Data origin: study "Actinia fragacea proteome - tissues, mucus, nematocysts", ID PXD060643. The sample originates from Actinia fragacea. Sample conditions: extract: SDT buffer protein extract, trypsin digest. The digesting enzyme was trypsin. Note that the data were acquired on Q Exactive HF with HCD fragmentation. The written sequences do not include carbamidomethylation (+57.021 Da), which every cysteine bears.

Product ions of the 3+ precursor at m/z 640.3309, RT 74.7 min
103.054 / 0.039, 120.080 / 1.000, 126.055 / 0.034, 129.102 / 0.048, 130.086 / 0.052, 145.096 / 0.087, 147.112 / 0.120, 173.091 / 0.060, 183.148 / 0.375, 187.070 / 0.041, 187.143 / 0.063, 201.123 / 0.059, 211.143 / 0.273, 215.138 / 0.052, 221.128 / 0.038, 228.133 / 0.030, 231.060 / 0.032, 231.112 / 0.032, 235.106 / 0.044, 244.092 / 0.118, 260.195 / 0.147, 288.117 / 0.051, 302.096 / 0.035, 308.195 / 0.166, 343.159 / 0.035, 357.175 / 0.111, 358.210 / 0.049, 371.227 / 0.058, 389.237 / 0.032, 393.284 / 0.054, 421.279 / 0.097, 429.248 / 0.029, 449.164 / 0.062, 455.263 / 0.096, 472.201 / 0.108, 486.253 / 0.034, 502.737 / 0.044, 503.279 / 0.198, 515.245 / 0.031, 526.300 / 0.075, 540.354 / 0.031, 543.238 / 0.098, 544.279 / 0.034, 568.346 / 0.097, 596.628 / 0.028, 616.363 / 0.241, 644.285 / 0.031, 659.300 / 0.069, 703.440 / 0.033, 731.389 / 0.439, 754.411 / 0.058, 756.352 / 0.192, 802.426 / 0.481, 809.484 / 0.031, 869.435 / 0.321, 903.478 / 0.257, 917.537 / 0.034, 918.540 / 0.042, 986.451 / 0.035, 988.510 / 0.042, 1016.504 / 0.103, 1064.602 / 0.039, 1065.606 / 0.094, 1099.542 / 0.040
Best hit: none found
Precursor neutral mass: 1917.971 Da